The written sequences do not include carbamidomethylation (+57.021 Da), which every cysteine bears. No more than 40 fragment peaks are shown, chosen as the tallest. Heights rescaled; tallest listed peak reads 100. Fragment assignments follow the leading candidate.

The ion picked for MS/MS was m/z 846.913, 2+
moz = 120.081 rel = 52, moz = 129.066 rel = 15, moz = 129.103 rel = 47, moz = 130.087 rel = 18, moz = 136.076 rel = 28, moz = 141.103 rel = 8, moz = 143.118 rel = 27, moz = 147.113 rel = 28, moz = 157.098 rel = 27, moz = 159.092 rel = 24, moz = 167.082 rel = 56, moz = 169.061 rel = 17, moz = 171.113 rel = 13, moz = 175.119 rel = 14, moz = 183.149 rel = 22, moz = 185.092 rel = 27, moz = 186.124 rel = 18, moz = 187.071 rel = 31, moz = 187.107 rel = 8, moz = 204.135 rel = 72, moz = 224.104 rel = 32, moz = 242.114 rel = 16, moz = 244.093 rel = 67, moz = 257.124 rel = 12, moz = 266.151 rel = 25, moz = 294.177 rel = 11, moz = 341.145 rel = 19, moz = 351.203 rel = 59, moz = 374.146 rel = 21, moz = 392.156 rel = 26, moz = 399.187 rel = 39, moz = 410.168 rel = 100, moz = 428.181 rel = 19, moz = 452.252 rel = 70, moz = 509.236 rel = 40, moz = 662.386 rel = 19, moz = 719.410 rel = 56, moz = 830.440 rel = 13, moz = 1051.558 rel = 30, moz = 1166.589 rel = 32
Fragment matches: 120.081 imm. F, 129.066 AG internal, 129.103 y1-H2O, 130.087 y1-NH3, 147.113 y1, 157.098 PS-CO internal, 167.082 PS-H2O internal, 169.061 b2-H2O, 185.092 PS internal, 186.124 y2-H2O, 187.071 b2, 187.107 y2-NH3, 204.135 y2, 224.104 GPS-H2O internal, 242.114 GPS internal, 244.093 b3, 341.145 b4, 351.203 y3, 399.187 PSVD internal, 410.168 b5-H2O, 428.181 b5, 452.252 y4, 509.236 b6-H2O, 662.386 y6, 719.410 y7, 830.440 y8-NH3, 1051.558 y10, 1166.589 y11
Plausible peptides:
* [Formyl]-SAGPSVDGFQGPITFGK	90%
Modifications: formylation on the N-terminus | Molecular formula: C76H113N19O25 | Calculated monoisotopic mass: 1691.8155 Da | Bond coverage: 12 of 16 | Protein: Uncharacterized protein (SMACR_04420, A0A8S8ZRA8) | Location: 276-292 | Precursor neutral mass: 1691.811 Da | Residues the ladder does not order: S1-A2, G8-Q10, P12-I13

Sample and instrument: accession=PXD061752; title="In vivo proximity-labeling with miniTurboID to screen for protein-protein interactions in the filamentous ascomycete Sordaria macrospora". Species sampled: Sordaria macrospora. The sample: material: mycelium, biotin affinity-enriched proteins; medium: Biomalt maize medium. Enzymatic digestion was performed using trypsin. Instrument used: Q Exactive HF. Fragment m/z values are singly charged equivalents where a charge could be assigned, and as recorded otherwise.